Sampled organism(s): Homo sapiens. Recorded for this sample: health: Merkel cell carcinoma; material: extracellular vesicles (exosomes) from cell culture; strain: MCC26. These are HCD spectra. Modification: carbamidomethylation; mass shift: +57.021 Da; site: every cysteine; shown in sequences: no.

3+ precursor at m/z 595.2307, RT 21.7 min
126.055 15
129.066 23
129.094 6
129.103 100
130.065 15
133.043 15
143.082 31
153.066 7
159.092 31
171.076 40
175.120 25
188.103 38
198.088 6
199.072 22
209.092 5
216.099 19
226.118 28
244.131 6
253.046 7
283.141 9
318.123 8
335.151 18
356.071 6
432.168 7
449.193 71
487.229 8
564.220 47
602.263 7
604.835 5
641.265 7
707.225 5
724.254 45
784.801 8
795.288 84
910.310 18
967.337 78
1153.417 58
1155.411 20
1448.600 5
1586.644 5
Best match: (+42.01)-TDEDKWGDACDNCR
Probability: 0.90
Other candidates: n/a
PTMs: acetylation on the N-terminus
Chemical formula: C69H102N22O30S2
Theoretical neutral mass: 1782.6574 Da
Bonds covered: 10 of 13
Peak annotations:
126.055 15 ?
129.066 23 ?
129.094 6 ?
129.103 100 ?
130.065 15 ?
133.043 15 C(cam) immonium
143.082 31 ?
153.066 7 ?
159.092 31 W immonium
171.076 40 ?
175.120 25 y1
188.103 38 ?
198.088 6 ?
199.072 22 ?
209.092 5 ?
216.099 19 ?
226.118 28 ?
244.131 6 internal DK
253.046 7 ?
283.141 9 ?
318.123 8 y2-NH3
335.151 18 y2
356.071 6 ?
432.168 7 y3-NH3
449.193 71 y3
487.229 8 internal DKWG
564.220 47 y4
602.263 7 ?
604.835 5 ?
641.265 7 y10++
707.225 5 y5-NH3
724.254 45 y5
784.801 8 ?
795.288 84 y6
910.310 18 y7
967.337 78 y8
1153.417 58 y9
1155.411 20 ?
1448.600 5 ?
1586.644 5 ?